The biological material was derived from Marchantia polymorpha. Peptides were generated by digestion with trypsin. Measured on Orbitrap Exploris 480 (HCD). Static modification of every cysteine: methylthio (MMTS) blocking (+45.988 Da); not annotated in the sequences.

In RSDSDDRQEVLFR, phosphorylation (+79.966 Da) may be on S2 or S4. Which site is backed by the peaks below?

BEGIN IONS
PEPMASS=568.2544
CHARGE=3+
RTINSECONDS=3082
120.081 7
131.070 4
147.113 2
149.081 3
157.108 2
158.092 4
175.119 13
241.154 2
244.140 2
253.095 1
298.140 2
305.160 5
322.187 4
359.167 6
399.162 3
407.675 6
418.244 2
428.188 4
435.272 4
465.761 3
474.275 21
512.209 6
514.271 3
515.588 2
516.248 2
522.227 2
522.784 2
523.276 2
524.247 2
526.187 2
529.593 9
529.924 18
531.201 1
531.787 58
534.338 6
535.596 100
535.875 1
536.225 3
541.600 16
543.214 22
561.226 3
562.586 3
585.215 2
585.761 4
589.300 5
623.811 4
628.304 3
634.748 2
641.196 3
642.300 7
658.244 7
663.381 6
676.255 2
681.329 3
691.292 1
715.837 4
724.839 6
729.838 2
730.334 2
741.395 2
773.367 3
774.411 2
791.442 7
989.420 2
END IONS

A modification at S4 accounts for b2 at 244.140 and b3 at 359.167, whereas one at S2 does not. The modified site is S4, giving RSDS(+79.97)DDRQEVLFR.

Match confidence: 0.99
What each peak is: 120.081 [immonium F]; 157.108 [y1-18]; 158.092 [y1-17]; 175.119 [y1]; 244.140 [b2]; 305.160 [y2-17]; 322.187 [y2]; 359.167 [b3]; 407.675 [b7-98(2+)]; 418.244 [y3-17]; 428.188 [b4-98]; 435.272 [y3]; 465.761 [y7-17(2+)]; 474.275 [y7(2+)]; 522.784 [y8-18(2+)]; 523.276 [y8-17(2+)]; 531.787 [y8(2+)]; 534.338 [y4]; 535.596 [precursor-98(3+)]; 536.225 [b9-98(2+)]; 543.214 [b5-98]; 562.586 [precursor-17(3+)]; 585.215 [b9(2+)]; 585.761 [b10-98(2+)]; 589.300 [y9(2+)]; 623.811 [y10-98(2+)]; 634.748 [b10(2+)]; 641.196 [b5]; 642.300 [b11-98(2+)]; 658.244 [b6-98]; 663.381 [y5]; 681.329 [y11-98(2+)]; 691.292 [b11(2+)]; 715.837 [b12-98(2+)]; 724.839 [y12-98(2+)]; 774.411 [y6-17]; 791.442 [y6]